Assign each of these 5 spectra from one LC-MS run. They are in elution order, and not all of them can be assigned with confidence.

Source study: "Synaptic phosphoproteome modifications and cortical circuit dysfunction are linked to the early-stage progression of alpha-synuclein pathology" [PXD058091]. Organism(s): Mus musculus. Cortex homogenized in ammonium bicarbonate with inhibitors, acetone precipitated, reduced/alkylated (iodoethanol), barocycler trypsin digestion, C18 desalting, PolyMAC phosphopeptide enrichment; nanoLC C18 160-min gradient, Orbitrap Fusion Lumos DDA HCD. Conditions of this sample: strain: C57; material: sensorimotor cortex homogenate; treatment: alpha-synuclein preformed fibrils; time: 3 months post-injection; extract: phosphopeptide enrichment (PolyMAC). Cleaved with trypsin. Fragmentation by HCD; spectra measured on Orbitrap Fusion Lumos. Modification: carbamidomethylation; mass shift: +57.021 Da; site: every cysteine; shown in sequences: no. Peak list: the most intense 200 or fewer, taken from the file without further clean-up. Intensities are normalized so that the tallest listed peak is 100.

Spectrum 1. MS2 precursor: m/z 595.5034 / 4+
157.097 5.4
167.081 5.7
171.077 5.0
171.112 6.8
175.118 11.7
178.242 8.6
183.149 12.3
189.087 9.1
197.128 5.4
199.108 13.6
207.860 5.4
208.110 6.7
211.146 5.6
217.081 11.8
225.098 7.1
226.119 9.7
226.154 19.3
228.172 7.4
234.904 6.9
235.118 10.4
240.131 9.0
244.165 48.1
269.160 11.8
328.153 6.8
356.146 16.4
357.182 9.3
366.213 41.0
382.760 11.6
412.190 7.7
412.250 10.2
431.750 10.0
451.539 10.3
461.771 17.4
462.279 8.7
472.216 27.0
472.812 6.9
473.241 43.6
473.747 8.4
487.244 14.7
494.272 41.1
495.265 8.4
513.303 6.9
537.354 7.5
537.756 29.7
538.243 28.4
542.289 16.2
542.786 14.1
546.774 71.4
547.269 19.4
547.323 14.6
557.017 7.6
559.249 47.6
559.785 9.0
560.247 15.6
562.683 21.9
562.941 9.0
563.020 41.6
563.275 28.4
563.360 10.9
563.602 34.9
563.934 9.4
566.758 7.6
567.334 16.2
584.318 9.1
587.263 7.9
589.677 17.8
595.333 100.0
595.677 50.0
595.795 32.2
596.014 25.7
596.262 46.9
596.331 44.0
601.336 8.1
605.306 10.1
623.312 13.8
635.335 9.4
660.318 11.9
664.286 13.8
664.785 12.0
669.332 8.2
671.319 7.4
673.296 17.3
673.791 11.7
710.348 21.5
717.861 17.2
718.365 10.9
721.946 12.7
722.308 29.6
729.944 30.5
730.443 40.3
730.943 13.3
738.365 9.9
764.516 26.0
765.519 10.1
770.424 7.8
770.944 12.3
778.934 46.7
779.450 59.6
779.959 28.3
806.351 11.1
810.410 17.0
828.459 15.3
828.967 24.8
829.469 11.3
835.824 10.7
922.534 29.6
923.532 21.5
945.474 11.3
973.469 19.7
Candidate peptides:
1. RAEDSYTS[Phospho]QHTSPESEGAPHL - 45%
2. RAEDSYT[Phospho]SQHTSPESEGAPHL - 25%
3. RAEDSYTSQHTS[Phospho]PESEGAPHL - 20%
4. RAEDSYTSQHT[Phospho]SPESEGAPHL - 5%
The doubt is over which residue is modified.
Protein match: Epidermal growth factor receptor kinase substrate 8-like protein 2 (Eps8l2, Q99K30)
Peak assignments, assuming the first: y2+ (269.160) | y3+ (366.213) | y5+ (494.272) | y6+ (623.312) | y7+ (710.348) | b3+ (357.182) | b4+ (472.216) | b5+ (559.249) | b6+ (722.308) | b7++ (412.190) | y6-H2O+ (605.306) | b12-H3PO4++ (673.296)

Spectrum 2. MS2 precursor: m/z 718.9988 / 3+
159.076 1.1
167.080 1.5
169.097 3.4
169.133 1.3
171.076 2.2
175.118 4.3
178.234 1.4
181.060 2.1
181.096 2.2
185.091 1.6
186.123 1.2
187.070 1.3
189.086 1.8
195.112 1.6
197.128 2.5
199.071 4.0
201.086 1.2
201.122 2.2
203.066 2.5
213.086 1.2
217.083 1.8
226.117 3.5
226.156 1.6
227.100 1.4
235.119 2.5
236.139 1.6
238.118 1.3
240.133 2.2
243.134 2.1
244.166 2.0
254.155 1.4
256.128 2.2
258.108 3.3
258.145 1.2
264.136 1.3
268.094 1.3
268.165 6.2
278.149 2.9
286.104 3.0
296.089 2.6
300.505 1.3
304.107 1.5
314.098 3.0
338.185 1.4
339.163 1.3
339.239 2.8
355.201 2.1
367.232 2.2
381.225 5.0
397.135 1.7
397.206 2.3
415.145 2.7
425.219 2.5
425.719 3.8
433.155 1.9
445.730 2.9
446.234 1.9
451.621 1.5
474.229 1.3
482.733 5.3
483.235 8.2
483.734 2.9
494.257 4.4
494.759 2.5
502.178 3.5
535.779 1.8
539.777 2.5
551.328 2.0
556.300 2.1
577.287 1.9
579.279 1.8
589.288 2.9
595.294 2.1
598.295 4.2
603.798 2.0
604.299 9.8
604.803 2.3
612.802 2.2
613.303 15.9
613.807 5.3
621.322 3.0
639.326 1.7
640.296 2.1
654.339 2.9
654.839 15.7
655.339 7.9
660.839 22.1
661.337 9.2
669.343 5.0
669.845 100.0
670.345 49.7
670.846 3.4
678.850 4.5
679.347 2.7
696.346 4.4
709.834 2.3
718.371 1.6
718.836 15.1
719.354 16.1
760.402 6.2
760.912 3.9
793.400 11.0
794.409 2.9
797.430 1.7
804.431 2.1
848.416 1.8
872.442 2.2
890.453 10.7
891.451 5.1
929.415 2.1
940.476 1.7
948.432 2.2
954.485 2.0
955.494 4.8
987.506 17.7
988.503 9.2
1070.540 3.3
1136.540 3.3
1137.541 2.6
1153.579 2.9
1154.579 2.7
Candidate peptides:
1. [Acetyl]-SSDTSPAVVTT[Phospho]PPPPSMPHK - 70%
2. [Acetyl]-SSDTS[Phospho]PAVVTTPPPPSMPHK - 15%
The doubt is over which residue is modified.
Protein match: Gamma-adducin (Add3, Q9QYB5)
Peak assignments, assuming the first: y3+ (381.225) | y6+ (696.346) | y7+ (793.400) | y7++ (397.206) | y8+ (890.453) | y8++ (445.730) | y9+ (987.506) | y9++ (494.257) | b2+ (217.083) | b4+ (433.155) | y8-H2O+ (872.442) | y10-H3PO4+ (1070.540) | y10-H3PO4++ (535.779) | b2-H2O+ (199.071) | b3-H2O+ (314.098) | b4-H2O+ (415.145) | b5-H2O+ (502.178) | a2+ (189.086) | y8++ 13C (446.234) | y9++ 13C (494.759) | y7+ 13C (794.409) | y8+ 13C (891.451) | y9+ 13C (988.503)

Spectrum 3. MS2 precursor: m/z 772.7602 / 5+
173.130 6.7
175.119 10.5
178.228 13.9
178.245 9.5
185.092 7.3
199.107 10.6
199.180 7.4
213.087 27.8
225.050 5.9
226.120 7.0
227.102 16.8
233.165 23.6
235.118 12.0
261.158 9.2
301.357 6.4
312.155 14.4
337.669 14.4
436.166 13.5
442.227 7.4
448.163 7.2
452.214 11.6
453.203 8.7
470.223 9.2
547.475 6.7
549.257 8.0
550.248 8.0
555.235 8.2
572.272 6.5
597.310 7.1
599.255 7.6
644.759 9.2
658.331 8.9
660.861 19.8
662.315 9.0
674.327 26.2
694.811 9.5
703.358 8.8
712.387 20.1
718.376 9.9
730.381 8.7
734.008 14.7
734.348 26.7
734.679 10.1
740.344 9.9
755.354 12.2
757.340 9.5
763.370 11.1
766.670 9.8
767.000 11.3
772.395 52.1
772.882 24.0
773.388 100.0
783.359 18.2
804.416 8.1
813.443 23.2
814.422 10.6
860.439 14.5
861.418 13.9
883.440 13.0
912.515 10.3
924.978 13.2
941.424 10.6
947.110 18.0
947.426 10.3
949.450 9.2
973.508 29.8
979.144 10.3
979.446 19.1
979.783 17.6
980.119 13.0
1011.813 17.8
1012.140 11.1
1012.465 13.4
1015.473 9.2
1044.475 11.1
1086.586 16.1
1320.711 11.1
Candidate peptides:
1. FLPDVSAPPPEEPHS[Phospho]DSEGAGSGAQPHLLSVPELCR - 55%
2. FLPDVSAPPPEEPHSDS[Phospho]EGAGSGAQPHLLSVPELCR - 25%
3. FLPDVS[Phospho]APPPEEPHSDSEGAGSGAQPHLLSVPELCR - 5%
The doubt is over which residue is modified.
Protein match: Reticulophagy regulator 2 (Retreg2, Q6NS82)
Peak assignments, assuming the first: y1+ (175.119) | y5+ (674.327) | y5++ (337.669) | y7+ (860.439) | y8+ (973.508) | y9+ (1086.586) | y11+ (1320.711) | y11++ (660.861) | y18++ (924.978) | y27+++ (979.446) | b2+ (261.158) | b7+ (730.381) | a2+ (233.165) | int(PDV) (312.155) | int(PDVSA) (470.223) | int(PPPEE) (550.248) | y27+++ 13C (979.783) | y27+++ 13C2 (980.119)

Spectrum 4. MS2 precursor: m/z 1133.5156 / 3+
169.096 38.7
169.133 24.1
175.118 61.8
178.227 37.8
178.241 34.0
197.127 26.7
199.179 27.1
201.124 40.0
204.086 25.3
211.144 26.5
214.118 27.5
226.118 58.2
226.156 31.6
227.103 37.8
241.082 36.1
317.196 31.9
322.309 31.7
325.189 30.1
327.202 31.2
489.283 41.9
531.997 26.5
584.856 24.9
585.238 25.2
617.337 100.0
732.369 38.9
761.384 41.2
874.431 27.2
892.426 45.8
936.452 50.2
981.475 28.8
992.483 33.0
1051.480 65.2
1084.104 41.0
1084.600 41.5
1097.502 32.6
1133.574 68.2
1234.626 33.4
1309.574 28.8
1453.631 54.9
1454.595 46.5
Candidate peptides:
1. VTEMLVNVLNICSDDELGSEEDGFDGATAAAR - 90%
Precursor error: -1.2 ppm | Cleavages seen: 10 of 31 | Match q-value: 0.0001 | Protein match: Protein phosphatase 3 catalytic subunit alpha (Ppp3ca, P63328)
Peak assignments: y1+ (175.118) | y3+ (317.196) | y5+ (489.283) | y7+ (617.337) | y8+ (732.369) | y10+ (936.452) | y11+ (1051.480) | y13+ (1309.574) | y15+ (1453.631) | b2+ (201.124) | int(AAA) (214.118) | int(LVN) (327.202)

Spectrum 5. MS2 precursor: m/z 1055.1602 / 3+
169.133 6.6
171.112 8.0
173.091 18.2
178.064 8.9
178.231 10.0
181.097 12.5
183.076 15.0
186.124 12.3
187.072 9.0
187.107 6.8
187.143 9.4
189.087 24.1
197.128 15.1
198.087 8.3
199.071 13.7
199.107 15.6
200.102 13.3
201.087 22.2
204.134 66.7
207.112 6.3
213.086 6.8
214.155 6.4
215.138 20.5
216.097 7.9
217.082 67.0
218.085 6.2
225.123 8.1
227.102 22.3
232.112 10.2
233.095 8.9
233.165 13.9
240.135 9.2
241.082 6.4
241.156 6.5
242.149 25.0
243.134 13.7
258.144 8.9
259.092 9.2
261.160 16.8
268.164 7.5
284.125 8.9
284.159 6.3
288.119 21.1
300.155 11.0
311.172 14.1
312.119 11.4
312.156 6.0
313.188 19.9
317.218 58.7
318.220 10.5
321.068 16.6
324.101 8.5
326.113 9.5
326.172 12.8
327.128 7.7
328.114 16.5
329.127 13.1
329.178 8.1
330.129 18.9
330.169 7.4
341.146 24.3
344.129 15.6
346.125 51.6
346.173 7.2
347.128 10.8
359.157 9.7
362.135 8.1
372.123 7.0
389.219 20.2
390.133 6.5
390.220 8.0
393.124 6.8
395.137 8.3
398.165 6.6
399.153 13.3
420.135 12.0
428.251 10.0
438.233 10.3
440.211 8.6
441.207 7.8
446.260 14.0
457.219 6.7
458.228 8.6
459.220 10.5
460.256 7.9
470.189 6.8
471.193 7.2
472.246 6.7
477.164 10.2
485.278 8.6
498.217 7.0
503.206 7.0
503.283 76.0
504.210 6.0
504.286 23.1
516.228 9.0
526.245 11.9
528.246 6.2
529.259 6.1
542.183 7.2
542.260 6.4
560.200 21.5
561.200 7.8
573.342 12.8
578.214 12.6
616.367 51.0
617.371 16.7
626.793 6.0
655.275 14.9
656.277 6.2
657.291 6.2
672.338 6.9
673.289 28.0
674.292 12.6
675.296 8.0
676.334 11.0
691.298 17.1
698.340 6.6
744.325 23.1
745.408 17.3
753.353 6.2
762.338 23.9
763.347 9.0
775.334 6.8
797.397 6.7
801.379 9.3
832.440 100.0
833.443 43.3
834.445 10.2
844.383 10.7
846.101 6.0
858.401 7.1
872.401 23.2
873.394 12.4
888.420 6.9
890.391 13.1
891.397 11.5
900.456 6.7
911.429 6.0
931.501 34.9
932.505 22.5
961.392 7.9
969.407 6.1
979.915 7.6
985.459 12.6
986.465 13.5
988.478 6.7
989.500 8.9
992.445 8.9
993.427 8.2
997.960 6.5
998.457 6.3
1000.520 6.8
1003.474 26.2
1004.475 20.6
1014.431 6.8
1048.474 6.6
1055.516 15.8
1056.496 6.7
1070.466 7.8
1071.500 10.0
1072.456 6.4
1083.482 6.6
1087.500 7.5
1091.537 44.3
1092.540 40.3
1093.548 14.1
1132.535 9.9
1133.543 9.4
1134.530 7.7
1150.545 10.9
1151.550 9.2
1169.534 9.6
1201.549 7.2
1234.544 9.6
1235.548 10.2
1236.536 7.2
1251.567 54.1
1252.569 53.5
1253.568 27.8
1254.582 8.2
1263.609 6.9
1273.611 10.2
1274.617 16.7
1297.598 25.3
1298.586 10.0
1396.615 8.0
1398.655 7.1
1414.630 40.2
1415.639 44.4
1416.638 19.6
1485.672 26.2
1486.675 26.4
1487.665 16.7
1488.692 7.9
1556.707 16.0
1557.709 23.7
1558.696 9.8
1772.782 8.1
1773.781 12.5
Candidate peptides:
1. SEEMTLAQLFLQSEAAYCCVSELGELGK - 99%
Precursor error: +0.9 ppm | Cleavages seen: 23 of 27 | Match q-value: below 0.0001 | Protein match: V-type proton ATPase 116 kDa subunit a 1 (Atp6v0a1, Q9Z1G4)
Peak assignments: y2+ (204.134) | y3+ (317.218) | y4+ (446.260) | y5+ (503.283) | y6+ (616.367) | y7+ (745.408) | y8+ (832.440) | y9+ (931.501) | y10+ (1091.537) | y11+ (1251.567) | y12+ (1414.630) | y13+ (1485.672) | y14+ (1556.707) | y16+ (1772.782) | b2+ (217.082) | b3+ (346.125) | b4+ (477.164) | b5+ (578.214) | b6+ (691.298) | b7+ (762.338) | b8+ (890.391) | b9+ (1003.474) | b10+ (1150.545) | y2-H2O+ (186.124) | y2-NH3+ (187.107) | y4-H2O+ (428.251) | y11-NH3+ (1234.544) | y12-H2O+ (1396.615) | b2-H2O+ (199.071) | b3-H2O+ (328.114) | b5-H2O+ (560.200) | b6-H2O+ (673.289) | b7-H2O+ (744.325) | b9-H2O+ (985.459) | b10-H2O+ (1132.535) | a2+ (189.087) | int(LG) (171.112) | int(EA-CO) (173.091) | int(EA-H2O) (183.076) | int(GE) (187.072) | int(TL-CO) (187.143) | int(TL-H2O) (197.128) | int(QS-H2O) (198.087) | int(AQ) (200.102) | int(EA) (201.087) | int(QL-CO) (214.155) | int(TL) (215.138) | int(QS) (216.097) | int(EL-H2O) (225.123) | int(MT) (233.095) | int(LF-CO) (233.165) | int(EE-H2O) (241.082) | int(QL) (242.149) | int(EL) (243.134) | int(EE) (259.092) | int(LF) (261.160) | int(SEA) (288.119) | int(ELG) (300.155) | int(LAQ) (313.188) | int(CC) (321.068) | int(YC) (324.101) | int(EMT-H2O) (344.129) | int(SEAA) (359.157) | int(EMT) (362.135) | int(EEM-H2O) (372.123) | int(QLF) (389.219) | int(EEM) (390.133) | int(AYC) (395.137) | int(CCV) (420.135) | int(AQLF) (460.256) | b2+ 13C (218.085) | y3+ 13C (318.220) | b3+ 13C (347.128) | int(QLF) 13C (390.220) | y5+ 13C (504.286) | b5-H2O+ 13C (561.200) | y6+ 13C (617.371) | b6-H2O+ 13C (674.292) | b6-H2O+ 13C2 (675.296) | b7+ 13C (763.347) | y8+ 13C (833.443) | y8+ 13C2 (834.445) | b8+ 13C (891.397) | y9+ 13C (932.505) | b9-H2O+ 13C (986.465) | b9+ 13C (1004.475) | y10+ 13C (1092.540) | y10+ 13C2 (1093.548) | b10-H2O+ 13C (1133.543) | b10+ 13C (1151.550) | y11-NH3+ 13C (1235.548) | y11+ 13C (1252.569) | y11+ 13C2 (1253.568) | y11+ 13C3 (1254.582) | y12+ 13C (1415.639) | y12+ 13C2 (1416.638) | y13+ 13C (1486.675) | y13+ 13C2 (1487.665) | y14+ 13C (1557.709) | y16+ 13C (1773.781)